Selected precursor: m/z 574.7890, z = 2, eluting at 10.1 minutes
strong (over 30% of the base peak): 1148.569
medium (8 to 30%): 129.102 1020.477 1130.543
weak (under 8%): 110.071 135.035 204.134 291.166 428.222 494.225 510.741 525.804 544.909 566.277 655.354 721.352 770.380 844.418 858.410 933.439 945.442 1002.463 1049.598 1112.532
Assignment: KSYDQVHSGK (0.99)
Chemical formula: C49H77N15O17; Calculated monoisotopic mass: 1147.5622 Da; Intensity explained: 82%; Species: Homo sapiens; Neutral mass: 1147.563 Da; Order taken from the database: Q5-V6
Ion assignments: y2 204.134; y3 291.166; y4 428.222; y6 655.354; y7 770.380; y8 933.439; y9 1020.477; y9++ 510.741; b4 494.225; b6 721.352; b7 858.410; b8 945.442; b9 1002.463; y1-H2O 129.102; p-NH3++ 566.277; p 1148.569; imm H 110.071

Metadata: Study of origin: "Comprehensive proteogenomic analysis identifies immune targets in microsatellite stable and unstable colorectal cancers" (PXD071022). The analysed material came from Homo sapiens. Sample details: material: primary tumor tissue (colon); clinical group: colorectal adenocarcinoma; extract: HLA class I peptides (W6/32 immunoprecipitation). Data were acquired on peptides that had not been treated with a protease. The measurements were made on Orbitrap Ascend.